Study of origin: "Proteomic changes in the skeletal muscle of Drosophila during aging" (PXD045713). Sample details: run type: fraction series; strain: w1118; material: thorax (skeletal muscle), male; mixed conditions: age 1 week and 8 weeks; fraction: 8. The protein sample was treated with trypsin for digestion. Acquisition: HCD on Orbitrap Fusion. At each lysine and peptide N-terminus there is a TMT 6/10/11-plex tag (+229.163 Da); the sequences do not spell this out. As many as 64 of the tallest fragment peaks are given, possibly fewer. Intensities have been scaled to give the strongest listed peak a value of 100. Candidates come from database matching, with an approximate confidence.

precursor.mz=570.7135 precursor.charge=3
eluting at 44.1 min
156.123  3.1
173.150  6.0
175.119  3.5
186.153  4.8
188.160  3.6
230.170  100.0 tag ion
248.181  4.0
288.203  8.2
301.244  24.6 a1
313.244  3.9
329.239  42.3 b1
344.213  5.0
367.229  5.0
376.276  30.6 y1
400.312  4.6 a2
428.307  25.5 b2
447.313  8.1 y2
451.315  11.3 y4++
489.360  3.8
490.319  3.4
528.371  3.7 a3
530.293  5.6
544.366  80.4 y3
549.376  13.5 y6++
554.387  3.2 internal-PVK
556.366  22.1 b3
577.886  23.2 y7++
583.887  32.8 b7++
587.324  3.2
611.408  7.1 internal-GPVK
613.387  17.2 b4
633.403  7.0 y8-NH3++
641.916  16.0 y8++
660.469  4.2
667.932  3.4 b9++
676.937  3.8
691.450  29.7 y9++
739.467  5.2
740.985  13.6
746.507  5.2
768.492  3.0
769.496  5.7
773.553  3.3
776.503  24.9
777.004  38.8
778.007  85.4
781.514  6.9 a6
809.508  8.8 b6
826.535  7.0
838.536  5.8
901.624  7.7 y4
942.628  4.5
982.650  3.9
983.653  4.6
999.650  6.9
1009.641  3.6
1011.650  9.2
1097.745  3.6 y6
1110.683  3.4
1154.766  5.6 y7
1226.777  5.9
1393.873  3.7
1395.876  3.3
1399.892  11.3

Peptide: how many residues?
Residues: 10.

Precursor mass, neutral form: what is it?
The expression (m/z − 1.00728) × 3 evaluates to 1709.119 Da.

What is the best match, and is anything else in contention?
VVQGPVKPAK - 0.99

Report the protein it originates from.
Titin (sls, Q9I7U4), residues 4383 to 4392; it is shared, with other genes numbering 1.

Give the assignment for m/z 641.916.
Ion: y8++. m/z: 641.916. Corresponds to the last 8 residues (QGPVKPAK), charge 2+.